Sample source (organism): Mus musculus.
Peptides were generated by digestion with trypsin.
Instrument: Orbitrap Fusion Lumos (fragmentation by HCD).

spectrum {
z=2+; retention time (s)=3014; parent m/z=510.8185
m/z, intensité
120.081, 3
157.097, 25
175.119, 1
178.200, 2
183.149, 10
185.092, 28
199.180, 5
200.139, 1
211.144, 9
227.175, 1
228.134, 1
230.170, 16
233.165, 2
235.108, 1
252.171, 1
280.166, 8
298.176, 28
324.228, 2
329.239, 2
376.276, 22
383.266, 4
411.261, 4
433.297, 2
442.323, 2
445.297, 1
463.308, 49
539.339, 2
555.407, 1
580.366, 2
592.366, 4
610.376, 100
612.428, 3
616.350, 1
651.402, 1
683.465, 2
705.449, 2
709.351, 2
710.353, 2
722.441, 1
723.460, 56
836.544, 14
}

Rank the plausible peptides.
SPIIFSK[TMT6plex] (99%)

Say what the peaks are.
120.081 (Imm-F), 157.097 (a2), 183.149 (int. PI-CO), 185.092 (b2), 199.180 (int. II-CO), 211.144 (int. PI), 227.175 (int. II), 230.170 (cleaved tag), 235.108 (int. FS), 280.166 (b3-H2O), 298.176 (b3), 324.228 (int. PII), 376.276 (y1), 383.266 (a4), 411.261 (b4), 445.297 (y2-H2O), 463.308 (y2), 592.366 (y3-H2O), 610.376 (y3), 705.449 (y4-H2O), 723.460 (y4), 836.544 (y5)